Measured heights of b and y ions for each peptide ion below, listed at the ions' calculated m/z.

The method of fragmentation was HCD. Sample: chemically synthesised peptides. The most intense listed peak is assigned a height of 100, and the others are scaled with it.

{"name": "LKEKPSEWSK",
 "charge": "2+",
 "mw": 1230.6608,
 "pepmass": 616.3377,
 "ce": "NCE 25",
 "mz": [147.113,234.145,242.186,371.229,420.224,499.324,543.285,559.796,733.352,812.451,861.446,990.489,998.531,1085.563],
 "intensity": [9,22,42,22,17,27,9,56,77,17,25,100,20,11],
 "assignment": ["y1","y2","b2","b3","y3","b4","b9++","y9++","y6","b7","y7","y8","b8","b9"]}

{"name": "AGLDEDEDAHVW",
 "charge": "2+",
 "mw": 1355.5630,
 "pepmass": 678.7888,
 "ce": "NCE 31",
 "mz": [129.066,205.097,242.150,304.166,357.177,441.224,486.219,512.262,601.246,614.759,627.289,756.331,871.358,1000.401,1053.412,1115.428,1152.480],
 "intensity": [26,41,63,31,61,87,8,42,5,6,32,37,74,58,21,100,5],
 "assignment": ["b2","y1","b3","y2","b4","y3","b5","y4","b6","y10++","y5","y6","y7","y8","b10","y9","b11"]}

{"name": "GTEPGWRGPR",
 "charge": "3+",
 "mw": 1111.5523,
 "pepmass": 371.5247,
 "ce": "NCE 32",
 "mz": [159.076,175.119,243.151,272.172,329.193,336.190,364.701,413.228,477.749,485.294,528.273,671.374,728.395,825.448],
 "intensity": [6,9,2,2,9,3,16,100,10,1,1,1,1,1],
 "assignment": ["b2","y1","y4++","y2","y3","y5++","y6++","y7++","y8++","y4","y9++","y5","y6","y7"]}

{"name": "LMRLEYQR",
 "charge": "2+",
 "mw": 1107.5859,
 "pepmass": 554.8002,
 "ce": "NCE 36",
 "mz": [175.119,245.132,303.178,322.183,401.233,403.715,432.738,466.241,467.744,498.258,514.317,595.283,643.360,708.367,806.423,934.482],
 "intensity": [100,15,9,3,31,3,13,54,3,18,8,40,92,86,47,34],
 "assignment": ["y1","b2","y2","b5++","b3","b6++","y6++","y3","b7++","y7++","b4","y4","b5","y5","b6","b7"]}

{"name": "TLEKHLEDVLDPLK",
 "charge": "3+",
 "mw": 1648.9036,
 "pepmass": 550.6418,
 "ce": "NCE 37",
 "mz": [147.113,215.139,260.197,305.171,344.182,357.250,361.713,426.235,472.277,483.748,533.282,585.361,589.824,609.336,647.338,653.872,684.429,718.393,722.420,774.935,799.456,928.499,966.489,1041.583,1065.557,1178.642,1293.668],
 "intensity": [40,24,18,1,2,100,2,3,12,23,8,8,12,4,6,2,6,3,5,1,9,9,6,7,4,4,2],
 "assignment": ["y1","b2","y2","b5++","b3","y3","b6++","b7++","y4","b8++","b9++","y5","y10++","b5","b11++","y11++","y6","y12++","b6","y13++","y7","y8","b8","y9","b9","y10","b11"]}

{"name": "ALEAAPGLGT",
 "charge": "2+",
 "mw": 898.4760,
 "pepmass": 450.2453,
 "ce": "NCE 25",
 "mz": [120.066,177.087,185.128,314.171,385.208,444.245,456.245,515.282,586.320,610.320,715.362,723.404,780.425],
 "intensity": [4,6,100,23,12,17,9,4,1,5,4,5,2],
 "assignment": ["y1","y2","b2","b3","b4","y5","b5","y6","y7","b7","y8","b8","b9"]}

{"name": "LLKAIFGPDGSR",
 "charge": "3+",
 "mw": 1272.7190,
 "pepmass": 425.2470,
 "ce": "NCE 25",
 "mz": [175.119,217.603,227.175,262.151,266.130,270.199,294.640,319.172,343.734,355.270,368.175,372.244,420.771,424.717,426.307,434.199,460.235,478.284,524.283,531.252,539.392,580.825,588.274,686.460,735.342,743.481,848.426,919.463],
 "intensity": [3,1,8,2,100,1,31,36,1,2,7,1,1,1,12,48,1,1,49,47,16,20,52,8,14,15,5,8],
 "assignment": ["y1","y4++","b2","y2","y5++","b5++","y6++","y3","b6++","b3","y7++","b7++","b8++","y8++","b4","y4","y9++","b9++","y10++","y5","b5","y11++","y6","b6","y7","b7","y8","y9"]}

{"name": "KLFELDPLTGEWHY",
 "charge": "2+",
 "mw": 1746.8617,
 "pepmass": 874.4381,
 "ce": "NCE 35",
 "mz": [182.081,242.186,319.140,389.255,501.738,505.219,518.297,631.381,634.262,691.283,715.372,746.408,783.901,792.331,905.415,956.545,1002.468,1057.593,1114.614,1117.495,1230.579,1243.657,1429.736,1506.690],
 "intensity": [22,20,99,18,3,52,16,18,6,21,4,56,9,28,7,7,100,5,3,18,11,14,7,7],
 "assignment": ["y1","b2","y2","b3","y8++","y3","b4","b5","y4","y5","b12++","b6","b13++","y6","y7","b8","y8","b9","b10","y9","y10","b11","b12","y12"]}

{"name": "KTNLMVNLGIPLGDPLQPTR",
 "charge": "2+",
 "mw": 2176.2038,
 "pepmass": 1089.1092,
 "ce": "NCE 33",
 "mz": [175.119,373.219,588.317,687.386,711.415,883.463,914.513,971.534,1084.618,1093.600,1206.684,1263.706,1376.790,1490.833,1589.901],
 "intensity": [15,10,2,9,100,4,8,8,16,70,8,24,9,12,9],
 "assignment": ["y1","y3","b5","b6","y6","y8","b8","b9","b10","y10","y11","y12","y13","y14","y15"]}

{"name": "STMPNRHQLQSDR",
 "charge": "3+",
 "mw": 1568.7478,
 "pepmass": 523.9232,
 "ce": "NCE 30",
 "mz": [175.119,189.087,290.146,377.178,442.223,476.725,505.237,520.273,533.267,577.295,618.321,625.821,691.341,698.325,741.865,746.379,824.383,883.438,952.442],
 "intensity": [11,11,1,2,1,5,5,1,1,4,6,100,34,2,2,3,3,1,1],
 "assignment": ["y1","b2","y2","y3","y7++","b8++","y4","y8++","b9++","y9++","y5","y10++","y11++","b12++","y12++","y6","b7","y7","b8"]}